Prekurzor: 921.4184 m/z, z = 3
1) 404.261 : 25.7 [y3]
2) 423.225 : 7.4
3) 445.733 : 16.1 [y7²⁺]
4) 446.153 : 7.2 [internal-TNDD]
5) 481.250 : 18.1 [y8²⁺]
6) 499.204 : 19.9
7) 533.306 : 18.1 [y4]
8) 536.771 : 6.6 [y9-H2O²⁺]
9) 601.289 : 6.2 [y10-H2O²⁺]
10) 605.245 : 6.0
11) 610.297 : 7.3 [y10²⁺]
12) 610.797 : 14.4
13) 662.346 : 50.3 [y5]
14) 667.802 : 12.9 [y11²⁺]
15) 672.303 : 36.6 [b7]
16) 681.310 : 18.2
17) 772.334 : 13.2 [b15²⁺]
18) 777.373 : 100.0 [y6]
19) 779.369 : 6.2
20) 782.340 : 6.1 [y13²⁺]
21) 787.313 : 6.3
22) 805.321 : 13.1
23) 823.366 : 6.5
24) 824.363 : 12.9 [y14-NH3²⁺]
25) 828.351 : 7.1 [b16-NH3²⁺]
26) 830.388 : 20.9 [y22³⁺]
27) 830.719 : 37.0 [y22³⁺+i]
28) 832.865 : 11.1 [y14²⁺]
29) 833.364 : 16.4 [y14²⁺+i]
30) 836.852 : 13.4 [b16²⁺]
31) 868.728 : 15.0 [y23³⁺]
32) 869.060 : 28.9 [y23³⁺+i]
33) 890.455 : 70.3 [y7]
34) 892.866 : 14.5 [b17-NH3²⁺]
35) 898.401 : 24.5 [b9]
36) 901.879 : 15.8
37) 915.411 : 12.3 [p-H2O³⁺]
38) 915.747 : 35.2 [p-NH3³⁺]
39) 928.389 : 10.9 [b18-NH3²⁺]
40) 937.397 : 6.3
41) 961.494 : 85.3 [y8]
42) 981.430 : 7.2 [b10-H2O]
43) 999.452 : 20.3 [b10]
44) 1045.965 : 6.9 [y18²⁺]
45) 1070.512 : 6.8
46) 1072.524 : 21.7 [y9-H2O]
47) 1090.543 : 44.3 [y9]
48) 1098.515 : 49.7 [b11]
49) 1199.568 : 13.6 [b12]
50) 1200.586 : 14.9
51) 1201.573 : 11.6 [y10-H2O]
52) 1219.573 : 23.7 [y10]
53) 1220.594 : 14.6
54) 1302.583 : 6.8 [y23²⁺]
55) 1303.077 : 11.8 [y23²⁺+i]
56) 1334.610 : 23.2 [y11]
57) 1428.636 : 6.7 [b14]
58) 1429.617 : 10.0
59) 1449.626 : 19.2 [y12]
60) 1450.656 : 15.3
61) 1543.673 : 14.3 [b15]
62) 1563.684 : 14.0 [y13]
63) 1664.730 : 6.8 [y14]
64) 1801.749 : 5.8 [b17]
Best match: ASN[Deamidated]GNARPETVTNDDEEALDEETKR (confidence 90%); ASNGN[Deamidated]ARPETVTNDDEEALDEETKR (confidence 10%)
Elemental formula: C109H176N34O50; Calculated mass: 2761.2275 Da; Error: +2.1 ppm; Matched intensity: 85%; Bonds covered: 17 of 24; Protein: RNA-binding protein 25 (RBM25, P49756); Taxon: Homo sapiens; Stretches of unproven order: A1-S2, G4-R7, P8-E9, T23-R25

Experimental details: The sample comes from Homo sapiens. Experimental condition: strain: LoVo. enzyme=trypsin. Fragmentation was done with HCD.